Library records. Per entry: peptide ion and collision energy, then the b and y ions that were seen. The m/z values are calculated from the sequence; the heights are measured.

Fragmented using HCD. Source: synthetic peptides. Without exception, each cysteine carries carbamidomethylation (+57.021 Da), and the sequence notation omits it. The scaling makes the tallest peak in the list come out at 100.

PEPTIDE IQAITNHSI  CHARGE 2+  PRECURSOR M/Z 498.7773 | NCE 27
110.071	24	Imm-H
132.102	3	y1
242.150	55	b2
313.187	19	b3
356.193	8	y3
433.230	19	b8++
442.235	5	y8++
470.236	5	y4
571.283	21	y5
684.367	18	y6
755.405	100	y7
883.463	10	y8

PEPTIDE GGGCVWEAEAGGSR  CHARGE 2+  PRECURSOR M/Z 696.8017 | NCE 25
115.050	1	b2
172.072	1	b3
175.119	2	y1
262.151	2	y2
319.172	4	y3
332.102	19	b4
376.194	14	y4
431.171	29	b5
447.231	16	y5
481.720	1	y9++
531.254	1	y10++
576.274	18	y6
611.269	4	y11++
617.250	17	b6
639.780	2	y12++
647.311	41	y7
668.291	1	y13++
746.293	9	b7
776.353	51	y8
817.330	5	b8
946.372	4	b9
962.433	100	y9
1017.409	4	b10
1061.501	20	y10
1074.431	1	b11
1131.452	1	b12
1218.484	1	b13
1278.553	1	y12

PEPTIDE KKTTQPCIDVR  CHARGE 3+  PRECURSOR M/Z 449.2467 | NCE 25
129.102	36	b2++
175.119	9	y1
251.653	3	y4++
274.187	83	y2
294.179	9	b5++
342.706	5	b6++
380.195	100	y6++
389.214	25	y3
422.721	9	b7++
479.263	6	b8++
502.298	32	y4
536.776	33	b9++
587.351	27	b5
609.319	16	y10++
662.329	15	y5
759.382	65	y6

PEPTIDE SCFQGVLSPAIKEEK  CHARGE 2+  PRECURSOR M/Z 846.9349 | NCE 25
147.113	6	y1
248.070	44	b2
276.155	11	y2
395.138	16	b3
405.198	13	y3
523.197	13	b4
533.293	26	y4
580.218	18	b5
649.869	9	y12++
679.287	27	b6
723.404	44	y13++
773.882	5	b14++
792.371	16	b7
803.419	5	y14++
814.467	59	y7
879.403	11	b8
901.499	78	y8
1014.583	100	y9
1113.651	16	y10
1160.577	9	b11
1170.673	88	y11
1298.731	15	y12
1417.714	10	b13
1445.800	17	y13
1546.757	5	b14

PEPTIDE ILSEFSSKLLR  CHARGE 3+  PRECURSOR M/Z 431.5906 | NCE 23
175.119	1	y1
227.175	8	b2
288.203	1	y2
308.711	1	y5++
314.207	1	b3
352.227	1	y6++
401.287	1	y3
425.761	6	y7++
490.282	3	y8++
529.382	1	y4
533.798	100	y9++
590.340	46	y10++
616.414	1	y5
703.446	3	y6
850.515	3	y7
892.477	1	b8
979.557	1	y8
1066.589	1	y9

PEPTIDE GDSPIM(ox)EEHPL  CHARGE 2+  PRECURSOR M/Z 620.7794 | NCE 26
173.056	3	b2
229.155	14	y2
260.088	6	b3
357.140	3	b4
366.214	6	y3
386.171	1	y6++
442.713	1	y7++
470.225	3	b5
491.239	100	y8++
495.256	4	y4
534.755	51	y9++
555.232	1	b10++
592.269	1	y10++
617.260	2	b6
624.299	10	y5
746.303	1	b7
771.334	24	y6
875.345	2	b8
884.418	11	y7
981.471	18	y8
1012.404	3	b9
1068.503	2	y9

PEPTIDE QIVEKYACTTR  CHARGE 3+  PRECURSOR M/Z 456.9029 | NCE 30
175.119	10	y1
242.150	4	b2
269.126	7	y4++
276.167	10	y2
304.645	1	y5++
377.214	34	y3
386.176	4	y6++
450.224	52	y7++
514.745	30	y8++
537.245	67	y4
547.271	1	b9++
564.279	42	y9++
597.795	1	b10++
608.282	100	y5
620.821	5	y10++
771.345	94	y6
899.440	20	y7
1028.483	5	y8

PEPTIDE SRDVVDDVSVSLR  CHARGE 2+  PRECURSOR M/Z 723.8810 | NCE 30
175.119	52	y1
244.140	10	b2
359.167	28	b3
561.336	11	y5
660.404	86	y6
672.331	92	b6
775.431	97	y7
787.358	100	b7
886.427	15	b8
890.458	42	y8
973.458	12	b9
989.526	34	y9
1088.595	28	y10
1203.622	46	y11
1272.643	12	b12